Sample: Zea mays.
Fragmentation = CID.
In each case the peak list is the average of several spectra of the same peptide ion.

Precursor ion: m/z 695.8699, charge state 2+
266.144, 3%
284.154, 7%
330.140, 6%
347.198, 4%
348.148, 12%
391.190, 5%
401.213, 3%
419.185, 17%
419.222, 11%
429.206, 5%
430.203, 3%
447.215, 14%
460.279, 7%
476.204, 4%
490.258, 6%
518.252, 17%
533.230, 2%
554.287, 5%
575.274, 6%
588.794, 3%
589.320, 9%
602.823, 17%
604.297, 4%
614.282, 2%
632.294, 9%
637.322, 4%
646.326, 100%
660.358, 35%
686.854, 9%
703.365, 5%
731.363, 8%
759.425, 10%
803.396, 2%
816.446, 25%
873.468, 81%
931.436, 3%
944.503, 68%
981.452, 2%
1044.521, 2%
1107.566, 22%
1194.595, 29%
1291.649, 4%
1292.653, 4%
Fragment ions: 347.20 (y3), 460.28 (y4), 589.32 (y5), 660.36 (y6), 759.43 (y7), 816.45 (y8), 873.47 (y9), 944.50 (y10), 1107.57 (y11), 554.29 (y11^2+), 1194.60 (y12), 1291.65 (y13), 646.33 (y13^2+), 284.15 (b3), 447.22 (b4), 518.25 (b5), 575.27 (b6), 632.29 (b7), 731.36 (b8), 931.44 (b10), 1044.52 (b11), 588.79 (y12-H2O^2+), 637.32 (y13-H2O^2+), 266.14 (b3-H2O), 429.21 (b4-H2O), 614.28 (b7-H2O), 419.22 (a4), 490.26 (a5), 604.30 (a7), 703.37 (a8), 686.85 (precursor-H2O^2+), 330.14 (int PSY-H2O), 348.15 (int PSY), 419.19 (int PSYA), 476.20 (int PSYAG), 533.23 (int PSYAGG), 430.20 (b4-H2O isotope), 1292.65 (y13 isotope)
Possible identities: {"VPSYAGGVAEITAR": "high, 99%"}
Mods: none
Backbone bonds with an ion: 11 of 13